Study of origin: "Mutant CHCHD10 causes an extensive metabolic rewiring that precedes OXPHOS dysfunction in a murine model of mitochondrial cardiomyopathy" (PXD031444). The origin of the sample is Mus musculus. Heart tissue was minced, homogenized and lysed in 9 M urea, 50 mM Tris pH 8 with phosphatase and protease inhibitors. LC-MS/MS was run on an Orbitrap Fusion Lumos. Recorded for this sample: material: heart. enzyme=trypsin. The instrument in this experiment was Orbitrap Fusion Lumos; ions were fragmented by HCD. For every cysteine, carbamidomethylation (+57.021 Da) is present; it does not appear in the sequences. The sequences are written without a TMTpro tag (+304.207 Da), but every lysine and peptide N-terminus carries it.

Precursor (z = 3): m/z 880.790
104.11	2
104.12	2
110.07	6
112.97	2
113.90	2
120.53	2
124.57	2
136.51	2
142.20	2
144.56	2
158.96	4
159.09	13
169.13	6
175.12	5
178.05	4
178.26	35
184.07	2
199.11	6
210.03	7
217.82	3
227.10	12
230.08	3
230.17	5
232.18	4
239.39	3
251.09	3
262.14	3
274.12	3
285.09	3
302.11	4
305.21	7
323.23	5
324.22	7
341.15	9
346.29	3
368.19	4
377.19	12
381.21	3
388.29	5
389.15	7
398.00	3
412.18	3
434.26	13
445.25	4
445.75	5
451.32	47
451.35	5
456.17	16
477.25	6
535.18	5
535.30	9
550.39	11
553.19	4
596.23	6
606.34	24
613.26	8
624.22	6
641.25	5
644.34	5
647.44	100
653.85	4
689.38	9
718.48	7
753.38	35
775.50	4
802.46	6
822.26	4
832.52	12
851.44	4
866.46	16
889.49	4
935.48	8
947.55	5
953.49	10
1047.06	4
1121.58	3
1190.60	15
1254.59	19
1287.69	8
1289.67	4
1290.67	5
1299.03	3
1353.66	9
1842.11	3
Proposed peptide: ETAM[Oxidation]LSWDVPENDGGAPVK 99%
Bond coverage: 15 of 18
Protein: Titin (Ttn, A2ASS6)
Location: 28081-28099
Organism: Mus musculus
Stretches of unproven order: W7-D8, P10-N12
Matched peaks: 159.09 is Imm-W | 199.11 is int(PE-CO) | 227.10 is int(PE) | 230.08 is int(ND) | 274.12 is int(SW) | 302.11 is int(WD) | 305.21 is whole tag | 324.22 is y3++ | 341.15 is int(PEN) | 389.15 is int(SWD) | 434.26 is b1 | 451.32 is y1 | 456.17 is int(PEND) | 535.30 is b2 | 550.39 is y2 | 606.34 is b3 | 644.34 is y10++ | 647.44 is y3 | 689.38 is b4-CH4SO | 718.48 is y4 | 753.38 is b4 | 775.50 is y5 | 802.46 is b5-CH4SO | 832.52 is y6 | 866.46 is b5 | 889.49 is b6-CH4SO | 935.48 is b6-H2O | 947.55 is y7 | 953.49 is b6 | 1190.60 is b8-CH4SO | 1254.59 is b8 | 1287.69 is y10 | 1289.67 is b9-CH4SO | 1290.67 is b9-CH4SO isotope | 1353.66 is b9